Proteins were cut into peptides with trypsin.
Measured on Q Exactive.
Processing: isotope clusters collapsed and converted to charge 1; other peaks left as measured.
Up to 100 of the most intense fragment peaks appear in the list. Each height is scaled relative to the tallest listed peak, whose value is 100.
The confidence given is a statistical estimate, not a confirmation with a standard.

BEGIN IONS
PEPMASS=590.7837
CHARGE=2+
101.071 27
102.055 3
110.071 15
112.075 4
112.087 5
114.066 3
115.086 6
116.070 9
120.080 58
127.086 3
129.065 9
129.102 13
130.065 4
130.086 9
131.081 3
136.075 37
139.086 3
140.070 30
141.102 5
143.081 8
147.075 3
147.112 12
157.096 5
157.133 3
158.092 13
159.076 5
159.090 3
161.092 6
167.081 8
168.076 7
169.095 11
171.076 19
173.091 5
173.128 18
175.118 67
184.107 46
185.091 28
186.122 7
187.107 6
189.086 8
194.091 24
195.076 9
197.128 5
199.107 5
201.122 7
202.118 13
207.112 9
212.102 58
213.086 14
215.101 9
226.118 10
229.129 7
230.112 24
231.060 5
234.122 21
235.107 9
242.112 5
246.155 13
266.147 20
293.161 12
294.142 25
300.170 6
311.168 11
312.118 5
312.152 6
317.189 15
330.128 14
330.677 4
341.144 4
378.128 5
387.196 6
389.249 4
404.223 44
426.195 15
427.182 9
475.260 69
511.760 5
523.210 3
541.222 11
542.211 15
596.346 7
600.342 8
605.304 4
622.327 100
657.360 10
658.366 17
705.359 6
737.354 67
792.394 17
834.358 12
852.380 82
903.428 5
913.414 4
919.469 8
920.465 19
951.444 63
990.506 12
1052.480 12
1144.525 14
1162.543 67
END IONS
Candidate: QTVDDFASAAR (99%)
Modifications: none | Chemical formula: C49H77N15O19 | Calculated monoisotopic mass: 1179.5520 Da | Precursor mass error: +0.7 ppm | Share of listed intensity explained: 56% | Bond coverage: 9 of 10 | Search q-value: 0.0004 | Precursor neutral mass: 1179.553 Da | Order not shown by the fragments: Q1-T2
Peak identities: 175.118: y(1), 246.155: y(2), 317.189: y(3), 404.223: y(4), 475.260: y(5), 622.327: y(6), 737.354: y(7), 852.380: y(8), 951.444: y(9), 230.112: b(2), 158.092: y(1)-NH3, 229.129: y(2)-NH3, 387.196: y(4)-NH3, 605.304: y(6)-NH3, 212.102: b(2)-H2O, 213.086: b(2)-NH3, 311.168: b(3)-H2O, 312.152: b(3)-NH3, 426.195: b(4)-H2O, 427.182: b(4)-NH3, 541.222: b(5)-H2O, 542.211: b(5)-NH3, 101.071: a(1), 202.118: a(2), 115.086: int. AA-CO, 131.081: int. AS-CO, 143.081: int. AA, 159.076: int. AS, 173.128: int. TV-CO, 187.107: int. VD-CO, 201.122: int. TV, 215.101: int. VD, 231.060: int. DD, 330.128: int. VDD, 378.128: int. DDF, 112.087: imm. R-NH3, 120.080: imm. F